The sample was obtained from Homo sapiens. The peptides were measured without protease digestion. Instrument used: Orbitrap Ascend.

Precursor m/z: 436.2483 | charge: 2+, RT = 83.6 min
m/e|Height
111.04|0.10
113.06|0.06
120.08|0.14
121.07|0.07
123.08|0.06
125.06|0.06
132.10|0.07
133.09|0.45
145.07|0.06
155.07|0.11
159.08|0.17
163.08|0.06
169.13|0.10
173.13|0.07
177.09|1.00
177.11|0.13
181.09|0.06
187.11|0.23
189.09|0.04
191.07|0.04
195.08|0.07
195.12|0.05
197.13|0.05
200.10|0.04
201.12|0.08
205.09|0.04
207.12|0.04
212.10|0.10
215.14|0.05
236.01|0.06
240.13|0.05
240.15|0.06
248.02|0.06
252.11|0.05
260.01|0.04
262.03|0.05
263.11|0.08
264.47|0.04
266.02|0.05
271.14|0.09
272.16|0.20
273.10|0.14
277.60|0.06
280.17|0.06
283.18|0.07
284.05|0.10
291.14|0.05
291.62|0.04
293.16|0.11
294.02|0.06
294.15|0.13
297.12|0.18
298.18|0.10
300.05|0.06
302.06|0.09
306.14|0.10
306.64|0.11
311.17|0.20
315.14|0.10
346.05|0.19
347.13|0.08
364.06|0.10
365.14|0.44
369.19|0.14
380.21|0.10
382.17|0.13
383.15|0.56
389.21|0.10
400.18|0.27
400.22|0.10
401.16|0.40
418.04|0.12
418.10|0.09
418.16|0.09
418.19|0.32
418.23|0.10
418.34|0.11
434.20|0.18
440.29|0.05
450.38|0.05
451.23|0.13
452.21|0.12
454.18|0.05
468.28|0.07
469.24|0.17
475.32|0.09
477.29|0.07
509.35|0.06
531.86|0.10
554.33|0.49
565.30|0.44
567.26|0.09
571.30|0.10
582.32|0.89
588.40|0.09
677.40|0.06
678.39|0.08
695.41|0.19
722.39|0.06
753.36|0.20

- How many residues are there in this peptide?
  9 residues long.

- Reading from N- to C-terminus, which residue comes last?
  Alanine, i.e. A.

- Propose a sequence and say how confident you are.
  NPVTGLLSA (confidence 95%)

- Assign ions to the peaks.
  y(2) = 177.09, b(2) = 212.10, b(3) = 311.17, b(5) = 469.24, b(6) = 582.32, b(7) = 695.41, y(2)-H2O = 159.08, y(3)-H2O = 272.16, b(2)-NH3 = 195.08, b(3)-H2O = 293.16, b(3)-NH3 = 294.15, b(5)-H2O = 451.23, b(5)-NH3 = 452.21, b(6)-NH3 = 565.30, b(7)-H2O = 677.40, b(7)-NH3 = 678.39, a(3) = 283.18, a(6) = 554.33, int. PVT-H2O = 280.17, int. PVT = 298.18, int. PVTGL = 468.28